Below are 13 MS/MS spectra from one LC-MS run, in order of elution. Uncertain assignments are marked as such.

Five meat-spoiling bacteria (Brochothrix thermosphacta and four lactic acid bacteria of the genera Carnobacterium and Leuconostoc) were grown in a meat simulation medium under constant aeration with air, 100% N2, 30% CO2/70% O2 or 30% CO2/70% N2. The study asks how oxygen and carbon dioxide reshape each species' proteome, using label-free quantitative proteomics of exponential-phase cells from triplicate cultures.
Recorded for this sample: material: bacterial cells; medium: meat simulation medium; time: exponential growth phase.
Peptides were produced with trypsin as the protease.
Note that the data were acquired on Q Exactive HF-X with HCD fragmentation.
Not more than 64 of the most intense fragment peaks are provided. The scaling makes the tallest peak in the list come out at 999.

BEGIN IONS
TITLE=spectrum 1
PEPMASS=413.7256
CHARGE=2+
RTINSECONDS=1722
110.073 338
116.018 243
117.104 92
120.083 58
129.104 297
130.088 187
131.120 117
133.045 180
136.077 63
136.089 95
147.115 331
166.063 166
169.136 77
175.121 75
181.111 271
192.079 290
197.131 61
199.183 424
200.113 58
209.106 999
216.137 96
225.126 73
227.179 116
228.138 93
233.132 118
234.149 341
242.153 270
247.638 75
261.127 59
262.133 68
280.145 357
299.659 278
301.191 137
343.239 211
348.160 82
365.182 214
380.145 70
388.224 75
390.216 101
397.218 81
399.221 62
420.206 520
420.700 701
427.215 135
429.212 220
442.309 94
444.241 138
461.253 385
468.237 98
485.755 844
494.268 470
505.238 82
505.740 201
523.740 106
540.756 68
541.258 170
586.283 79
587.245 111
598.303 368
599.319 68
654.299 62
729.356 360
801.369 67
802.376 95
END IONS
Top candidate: D(-18.01)ASEVPVK (0.15) / DAS(-18.01)EVPVK (0.10) / DASE(-18.01)VPVK (0.05)
Too few site-determining ions to place the modification firmly.
Peak annotations (best match): y1 +K at 147.115; y3 +PV at 343.239; y4 +V at 442.309; y1-NH3 at 130.088

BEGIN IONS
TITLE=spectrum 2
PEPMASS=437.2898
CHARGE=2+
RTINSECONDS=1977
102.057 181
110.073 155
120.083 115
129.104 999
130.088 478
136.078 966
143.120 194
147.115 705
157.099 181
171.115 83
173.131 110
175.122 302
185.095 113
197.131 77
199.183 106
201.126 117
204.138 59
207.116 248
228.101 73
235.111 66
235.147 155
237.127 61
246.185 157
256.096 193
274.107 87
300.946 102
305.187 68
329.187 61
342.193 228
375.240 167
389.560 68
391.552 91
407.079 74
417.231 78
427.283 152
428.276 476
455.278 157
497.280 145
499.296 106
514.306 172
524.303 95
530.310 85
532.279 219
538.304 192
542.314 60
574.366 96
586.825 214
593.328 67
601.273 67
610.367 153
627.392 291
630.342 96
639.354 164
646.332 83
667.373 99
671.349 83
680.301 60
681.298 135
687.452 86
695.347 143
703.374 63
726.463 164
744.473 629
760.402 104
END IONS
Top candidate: KGLTNLVK as its M+1 isotope (0.99)
Molecular formula: C39H73N11O11
Peak annotations: y1 +K at 147.115; y2 +V at 246.185; y5 +TNL at 574.366; y6 +L at 687.452; y7 +G at 744.473; b5 at 514.306; b6 +L at 627.392; b7 +V at 726.463; y1-H2O at 129.104; y1-NH3 at 130.088; b5-NH3 at 497.280; b6-NH3 at 610.367; p-NH3++ at 428.276; LTN internal at 329.187

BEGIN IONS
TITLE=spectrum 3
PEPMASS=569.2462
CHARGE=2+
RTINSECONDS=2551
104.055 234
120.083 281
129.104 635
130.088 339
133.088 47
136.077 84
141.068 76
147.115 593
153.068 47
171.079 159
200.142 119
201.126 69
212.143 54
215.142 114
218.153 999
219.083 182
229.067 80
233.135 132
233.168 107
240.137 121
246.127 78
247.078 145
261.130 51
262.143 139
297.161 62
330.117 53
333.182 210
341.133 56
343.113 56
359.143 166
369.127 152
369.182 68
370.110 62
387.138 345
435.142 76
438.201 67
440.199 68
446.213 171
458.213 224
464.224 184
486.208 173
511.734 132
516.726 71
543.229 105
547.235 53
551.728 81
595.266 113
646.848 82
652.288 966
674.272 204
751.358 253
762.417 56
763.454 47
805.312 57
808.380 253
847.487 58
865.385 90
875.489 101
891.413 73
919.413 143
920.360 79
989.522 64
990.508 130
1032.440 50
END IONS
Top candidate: DMT(-18.01)GVGMMDAK (0.90)
Molecular formula: C45H76N12O16S3
Precursor mass error: +10.0 ppm
Peak annotations: y1 +K at 147.115; y2 +A at 218.153; y3 +D at 333.182; y4 +M at 464.224; y5 +M at 595.266; y6 +G at 652.288; y7 +V at 751.358; y8 +G at 808.380; y9 +T(-18.01) at 891.413; y9++ at 446.213; y10++ +M at 511.734; b2 +DM at 247.078; b3 +T(-18.01) at 330.117; b4 +G at 387.138; b5 +V at 486.208; b6 +G at 543.229; b7 +M at 674.272; b8 +M at 805.312; y1-H2O at 129.104; y1-NH3 at 130.088; y2-H2O at 200.142; y2-NH3 at 201.126; b2-H2O at 229.067; b4-H2O at 369.127; a2 at 219.083; a4 at 359.143; a5 at 458.213; T(-18.01)G internal at 141.068; T(-18.01)GV internal at 240.137; T(-18.01)GVG internal at 297.161; GMMD internal at 435.142; immonium M at 104.055

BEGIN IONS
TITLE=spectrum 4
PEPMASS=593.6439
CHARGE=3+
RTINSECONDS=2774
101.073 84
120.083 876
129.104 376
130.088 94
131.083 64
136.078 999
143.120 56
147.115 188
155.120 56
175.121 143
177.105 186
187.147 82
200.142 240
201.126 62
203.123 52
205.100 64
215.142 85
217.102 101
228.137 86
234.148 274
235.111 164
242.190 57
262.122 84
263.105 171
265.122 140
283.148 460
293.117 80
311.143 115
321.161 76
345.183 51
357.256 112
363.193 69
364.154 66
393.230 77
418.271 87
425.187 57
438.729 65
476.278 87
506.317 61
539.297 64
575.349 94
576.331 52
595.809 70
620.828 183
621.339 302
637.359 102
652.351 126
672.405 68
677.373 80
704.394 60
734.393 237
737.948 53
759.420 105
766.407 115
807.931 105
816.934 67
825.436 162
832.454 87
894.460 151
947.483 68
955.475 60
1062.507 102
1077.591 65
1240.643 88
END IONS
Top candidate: YFNIYYQRPDIASK as its M+1 isotope (0.99)
Molecular formula: C84H120N20O23
Peak annotations: y1 +K at 147.115; y2 +S at 234.148; y4 +IA at 418.271; y9 at 1077.591; y9++ at 539.297; y10 +Y at 1240.643; y10++ at 620.828; y11++ +I at 677.373; y12++ +N at 734.393; y13++ +F at 807.931; b2 +YF at 311.143; b3 +N at 425.187; y1-H2O at 129.104; y1-NH3 at 130.088; y4-NH3++ at 201.126; a2 at 283.148; NI-CO internal at 200.142; NI internal at 228.137; FN internal at 262.122; immonium Q at 101.073; immonium F at 120.083; immonium Y at 136.078

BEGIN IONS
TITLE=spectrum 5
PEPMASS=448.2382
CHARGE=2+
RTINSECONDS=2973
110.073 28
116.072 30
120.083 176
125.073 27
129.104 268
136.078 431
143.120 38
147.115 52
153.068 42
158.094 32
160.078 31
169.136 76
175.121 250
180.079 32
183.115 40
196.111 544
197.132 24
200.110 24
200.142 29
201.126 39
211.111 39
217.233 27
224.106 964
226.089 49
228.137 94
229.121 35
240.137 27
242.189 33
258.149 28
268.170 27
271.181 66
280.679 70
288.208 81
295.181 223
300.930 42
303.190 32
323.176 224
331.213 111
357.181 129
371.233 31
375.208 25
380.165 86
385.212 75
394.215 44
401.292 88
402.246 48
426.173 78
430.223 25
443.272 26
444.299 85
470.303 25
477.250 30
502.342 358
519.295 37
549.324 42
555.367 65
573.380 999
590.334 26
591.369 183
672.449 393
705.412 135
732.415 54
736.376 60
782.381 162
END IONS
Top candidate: no peptide assigned

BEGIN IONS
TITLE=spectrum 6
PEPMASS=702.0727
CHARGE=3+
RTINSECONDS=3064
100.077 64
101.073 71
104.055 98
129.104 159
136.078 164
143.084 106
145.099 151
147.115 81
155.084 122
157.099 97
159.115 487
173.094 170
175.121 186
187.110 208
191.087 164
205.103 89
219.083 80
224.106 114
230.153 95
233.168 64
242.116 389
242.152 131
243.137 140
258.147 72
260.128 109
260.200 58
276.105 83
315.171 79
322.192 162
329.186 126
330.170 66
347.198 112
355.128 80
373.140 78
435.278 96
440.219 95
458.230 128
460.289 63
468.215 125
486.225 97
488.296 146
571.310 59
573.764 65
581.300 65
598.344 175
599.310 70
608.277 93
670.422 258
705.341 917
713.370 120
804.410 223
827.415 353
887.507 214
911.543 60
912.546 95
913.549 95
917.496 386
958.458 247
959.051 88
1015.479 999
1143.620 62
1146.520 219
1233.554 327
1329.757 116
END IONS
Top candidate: SVTGSITKPASLYQPLAEIK as its M+1 isotope (0.65)
Peak annotations: y1 +K at 147.115; y2 +I at 260.200; y6 at 670.422; y12 at 1329.757; y18++ at 959.051; b2 +SV at 187.110; y1-H2O at 129.104; a2 at 159.115; immonium Q at 101.073; immonium Y at 136.078

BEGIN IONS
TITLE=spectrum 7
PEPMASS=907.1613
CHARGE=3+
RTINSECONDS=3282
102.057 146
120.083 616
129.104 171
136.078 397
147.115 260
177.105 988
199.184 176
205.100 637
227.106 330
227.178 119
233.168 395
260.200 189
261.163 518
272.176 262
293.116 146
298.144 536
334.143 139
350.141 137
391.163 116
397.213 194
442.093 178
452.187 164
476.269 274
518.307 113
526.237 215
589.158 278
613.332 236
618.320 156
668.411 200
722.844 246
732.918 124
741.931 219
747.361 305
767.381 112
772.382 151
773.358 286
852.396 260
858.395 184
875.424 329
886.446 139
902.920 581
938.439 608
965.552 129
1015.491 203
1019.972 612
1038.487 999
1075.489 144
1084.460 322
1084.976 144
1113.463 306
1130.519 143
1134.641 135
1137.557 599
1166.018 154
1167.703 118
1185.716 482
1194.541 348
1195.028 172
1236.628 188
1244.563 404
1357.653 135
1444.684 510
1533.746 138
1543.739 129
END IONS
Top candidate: FLVGTPIKEVTPEAVVYQENDELK as its M+1 isotope (0.90)
Molecular formula: C124H196N28O40
Peak annotations: y1 +K at 147.115; y2 +L at 260.200; y5 +NDE at 618.320; y6 +E at 747.361; y7 +Q at 875.424; y8 +Y at 1038.487; y9 +V at 1137.557; y10 +V at 1236.628; y13++ +PEA at 767.381; b2 +FL at 261.163; b5 +VGT at 518.307; b14++ at 741.931; y1-H2O at 129.104; y7-NH3 at 858.395; b11-H2O at 1167.703; b14-H2O++ at 732.918; a2 at 233.168; PEA internal at 298.144; PEAV internal at 397.213; PIKEVT internal at 668.411; immonium E at 102.057; immonium F at 120.083; immonium Y at 136.078

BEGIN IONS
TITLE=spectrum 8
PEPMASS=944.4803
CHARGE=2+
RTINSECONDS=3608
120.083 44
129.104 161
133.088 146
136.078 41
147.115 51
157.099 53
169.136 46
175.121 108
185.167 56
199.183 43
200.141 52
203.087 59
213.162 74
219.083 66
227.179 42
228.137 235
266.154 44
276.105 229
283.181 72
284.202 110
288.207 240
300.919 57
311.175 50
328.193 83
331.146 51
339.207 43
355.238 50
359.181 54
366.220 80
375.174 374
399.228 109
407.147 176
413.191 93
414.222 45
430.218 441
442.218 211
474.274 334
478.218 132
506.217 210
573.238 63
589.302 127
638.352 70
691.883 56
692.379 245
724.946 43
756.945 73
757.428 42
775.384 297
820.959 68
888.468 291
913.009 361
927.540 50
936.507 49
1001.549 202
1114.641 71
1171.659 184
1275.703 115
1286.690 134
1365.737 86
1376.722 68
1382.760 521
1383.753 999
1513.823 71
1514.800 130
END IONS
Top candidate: VGAM(+15.99)MPNGLIIWDGELR (0.70) / VGAM(+15.99)MPNGLLIWDGELR (0.10) / VGAMM(+15.99)PNGLIIWDGELR (0.10)
Peak annotations (best match): y1 +R at 175.121; y2 +L at 288.207; y4 +GE at 474.274; y5 +D at 589.302; y6 +W at 775.384; y7 +I at 888.468; y8 +I at 1001.549; y9 +L at 1114.641; y10 +G at 1171.659; y12 +PN at 1382.760; y12++ at 691.883; b2 +VG at 157.099; b3 +A at 228.137; b4 +M(+15.99) at 375.174; b5 +M at 506.217; y12-NH3 at 1365.737; b4-CH4SO at 311.175; b5-CH4SO at 442.218; b10-CH4SO at 936.507; a2 at 129.104; a3 at 200.141; a5 at 478.218; LI-CO internal at 199.183; AM(+15.99) internal at 219.083; LI internal at 227.179; GAM(+15.99) internal at 276.105; GLI internal at 284.202; GAM(+15.99)M internal at 407.147

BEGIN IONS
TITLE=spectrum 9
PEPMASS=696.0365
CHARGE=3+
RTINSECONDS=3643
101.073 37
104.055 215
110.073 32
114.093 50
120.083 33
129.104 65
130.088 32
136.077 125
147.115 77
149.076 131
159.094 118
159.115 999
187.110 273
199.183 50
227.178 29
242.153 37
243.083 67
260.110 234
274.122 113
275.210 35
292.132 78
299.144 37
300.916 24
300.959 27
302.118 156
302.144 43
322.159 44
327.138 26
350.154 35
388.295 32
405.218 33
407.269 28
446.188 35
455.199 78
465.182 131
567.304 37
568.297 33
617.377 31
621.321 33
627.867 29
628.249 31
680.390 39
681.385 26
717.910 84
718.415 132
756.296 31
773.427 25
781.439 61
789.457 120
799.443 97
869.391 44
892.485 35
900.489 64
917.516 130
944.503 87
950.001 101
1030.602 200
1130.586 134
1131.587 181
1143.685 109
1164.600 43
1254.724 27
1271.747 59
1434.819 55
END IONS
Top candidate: SVDWYYQILQATNDLKK as its M+1 isotope (0.99)
Molecular formula: C96H145N23O29
Peak annotations: y1 +K at 147.115; y2 +K at 275.210; y3 +L at 388.295; y6 +TND at 718.415; y7 +A at 789.457; y8 +Q at 917.516; y9 +L at 1030.602; y10 +I at 1143.685; y11 +Q at 1271.747; y12 +Y at 1434.819; y12++ at 717.910; y13++ +Y at 799.443; y14++ +W at 892.485; y15++ +D at 950.001; b2 +SV at 187.110; y1-H2O at 129.104; y1-NH3 at 130.088; y8-NH3 at 900.489; y11-NH3 at 1254.724; y11-NH3++ at 627.867; a2 at 159.115; IL-CO internal at 199.183; IL internal at 227.178; QI internal at 242.153; DW-CO internal at 274.122; YQ internal at 292.132; YY-CO internal at 299.144; DW internal at 302.118; WY-CO internal at 322.159; YY internal at 327.138; WY internal at 350.154; YQI internal at 405.218; YYQ internal at 455.199; DWY internal at 465.182; DWYY internal at 628.249; immonium Q at 101.073; immonium Y at 136.077; immonium W at 159.094

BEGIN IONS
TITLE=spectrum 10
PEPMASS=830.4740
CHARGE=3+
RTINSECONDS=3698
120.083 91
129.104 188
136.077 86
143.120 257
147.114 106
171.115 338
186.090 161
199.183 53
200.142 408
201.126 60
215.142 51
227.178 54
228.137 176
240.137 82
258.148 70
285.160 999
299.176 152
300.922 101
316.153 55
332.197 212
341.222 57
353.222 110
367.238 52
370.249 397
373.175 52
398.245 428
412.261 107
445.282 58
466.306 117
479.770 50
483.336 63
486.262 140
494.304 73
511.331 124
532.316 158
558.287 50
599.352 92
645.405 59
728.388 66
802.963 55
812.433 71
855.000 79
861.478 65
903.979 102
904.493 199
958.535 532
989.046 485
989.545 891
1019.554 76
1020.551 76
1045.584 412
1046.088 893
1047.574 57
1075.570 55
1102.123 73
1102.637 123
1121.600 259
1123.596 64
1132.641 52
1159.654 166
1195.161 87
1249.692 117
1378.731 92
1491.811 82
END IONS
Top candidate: VANILGISDILEKYPSEISIGQK as its M+2 isotope (0.99)
Molecular formula: C112H187N27O36
Peak annotations: y1 +K at 147.114; y3 +GQ at 332.197; y4 +I at 445.282; y5 +S at 532.316; y6 +I at 645.405; y8 +SE at 861.478; y9 +P at 958.535; y9++ at 479.770; y10 +Y at 1121.600; y11 +K at 1249.692; y12 +E at 1378.731; y13 +L at 1491.811; y14++ +I at 802.963; y16++ +SD at 903.979; y18++ +GI at 989.046; y19++ +L at 1045.584; y20++ +I at 1102.123; b2 +VA at 171.115; b3 +N at 285.160; b4 +I at 398.245; b5 +L at 511.331; y1-H2O at 129.104; y2-NH3 at 258.148; b5-NH3 at 494.304; a2 at 143.120; a4 at 370.249; a5 at 483.336; AN internal at 186.090; IL-CO internal at 199.183; NI-CO internal at 200.142; IS internal at 201.126; IL internal at 227.178; NI internal at 228.137; ANI internal at 299.176; ISD internal at 316.153; NIL internal at 341.222; GISD internal at 373.175; ANIL internal at 412.261; immonium Y at 136.077; y18++ isotope at 989.545; y19++ isotope at 1046.088

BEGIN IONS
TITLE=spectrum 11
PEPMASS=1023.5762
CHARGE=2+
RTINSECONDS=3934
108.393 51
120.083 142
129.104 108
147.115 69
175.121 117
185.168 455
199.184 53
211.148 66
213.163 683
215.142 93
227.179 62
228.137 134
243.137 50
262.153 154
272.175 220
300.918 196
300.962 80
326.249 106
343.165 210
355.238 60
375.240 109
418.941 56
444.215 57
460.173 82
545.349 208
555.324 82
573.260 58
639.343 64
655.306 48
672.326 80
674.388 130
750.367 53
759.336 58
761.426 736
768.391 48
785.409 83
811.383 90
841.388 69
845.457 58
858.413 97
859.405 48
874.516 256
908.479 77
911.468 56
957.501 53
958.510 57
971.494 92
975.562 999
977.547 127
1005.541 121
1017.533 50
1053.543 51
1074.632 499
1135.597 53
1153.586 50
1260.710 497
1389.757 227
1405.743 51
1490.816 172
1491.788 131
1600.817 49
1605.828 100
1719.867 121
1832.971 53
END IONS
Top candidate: IVLNDTEWVTISEGLLSR as its M+1 isotope (0.90)
Molecular formula: C91H149N23O30
Peak annotations: y1 +R at 175.121; y2 +S at 262.153; y3 +L at 375.240; y5 +GL at 545.349; y6 +E at 674.388; y7 +S at 761.426; y8 +I at 874.516; y9 +T at 975.562; y10 +V at 1074.632; y11 +W at 1260.710; y12 +E at 1389.757; y13 +T at 1490.816; y14 +D at 1605.828; y15 +N at 1719.867; y16 +L at 1832.971; b2 +IV at 213.163; b3 +L at 326.249; b5 +ND at 555.324; b7 +TE at 785.409; b8 +W at 971.494; y16-NH3++ at 908.479; b6-NH3 at 639.343; b7-NH3 at 768.391; b9-NH3 at 1053.543; a2 at 185.168; LL-CO internal at 199.184; TI internal at 215.142; LL internal at 227.179; LN internal at 228.137; LND internal at 343.165; LNDT internal at 444.215; NDTE internal at 460.173

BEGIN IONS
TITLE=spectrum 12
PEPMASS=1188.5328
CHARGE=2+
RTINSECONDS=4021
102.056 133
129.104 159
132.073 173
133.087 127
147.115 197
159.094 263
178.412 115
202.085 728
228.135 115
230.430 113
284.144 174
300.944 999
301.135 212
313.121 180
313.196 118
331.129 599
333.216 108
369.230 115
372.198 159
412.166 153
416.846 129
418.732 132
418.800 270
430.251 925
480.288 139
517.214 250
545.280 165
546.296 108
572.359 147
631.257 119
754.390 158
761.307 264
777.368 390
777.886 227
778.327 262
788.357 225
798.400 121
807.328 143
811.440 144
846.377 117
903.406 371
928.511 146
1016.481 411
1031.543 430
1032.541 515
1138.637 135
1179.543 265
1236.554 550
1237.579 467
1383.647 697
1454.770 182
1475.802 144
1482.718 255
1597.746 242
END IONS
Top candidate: NSEWNFDVFGYLDNEDPWK as its M+1 isotope (0.99)
Molecular formula: C110H143N25O35
Peak annotations: y1 +K at 147.115; y3 +PW at 430.251; y4 +D at 545.280; y6 +NE at 788.357; y7 +D at 903.406; y8 +L at 1016.481; y9 +Y at 1179.543; y10 +G at 1236.554; y11 +F at 1383.647; y12 +V at 1482.718; y13 +D at 1597.746; b2 +NS at 202.085; b3 +E at 331.129; b4 +W at 517.214; b5 +N at 631.257; b6 +F at 778.327; y1-H2O at 129.104; b3-H2O at 313.121; b6-NH3 at 761.307; PW internal at 284.144; WN internal at 301.135; immonium E at 102.056; immonium W at 159.094

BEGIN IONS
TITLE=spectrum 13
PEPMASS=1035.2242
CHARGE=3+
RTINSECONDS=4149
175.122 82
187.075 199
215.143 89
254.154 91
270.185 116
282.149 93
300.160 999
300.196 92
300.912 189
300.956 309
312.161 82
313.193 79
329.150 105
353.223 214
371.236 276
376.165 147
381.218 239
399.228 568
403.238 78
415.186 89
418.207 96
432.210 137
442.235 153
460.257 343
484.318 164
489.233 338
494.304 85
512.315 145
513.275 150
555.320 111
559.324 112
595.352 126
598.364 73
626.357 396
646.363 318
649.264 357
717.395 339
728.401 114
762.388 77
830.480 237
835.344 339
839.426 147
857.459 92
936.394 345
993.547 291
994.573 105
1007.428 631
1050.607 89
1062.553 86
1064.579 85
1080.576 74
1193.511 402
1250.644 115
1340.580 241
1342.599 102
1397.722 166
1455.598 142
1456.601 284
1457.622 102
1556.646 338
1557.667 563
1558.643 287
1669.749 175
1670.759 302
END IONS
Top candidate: IAQELAPDVLIDGELQFDAAYIASVGQQK as its M+1 isotope (0.90)
Molecular formula: C139H220N34O46
Peak annotations: y3 +QQK at 403.238; y4 +G at 460.257; y5 +V at 559.324; y6 +S at 646.363; y7 +A at 717.395; y8 +I at 830.480; y9 +Y at 993.547; y10 +A at 1064.579; y12 +DA at 1250.644; y13 +F at 1397.722; b3 +IAQ at 313.193; b4 +E at 442.235; b5 +L at 555.320; b6 +A at 626.357; b10 at 1050.607; a6 at 598.364; GEL-H2O internal at 282.149; GEL internal at 300.160; PDV internal at 312.161; AQE internal at 329.150; IASV internal at 371.236; LIDG internal at 399.228; IDGE internal at 415.186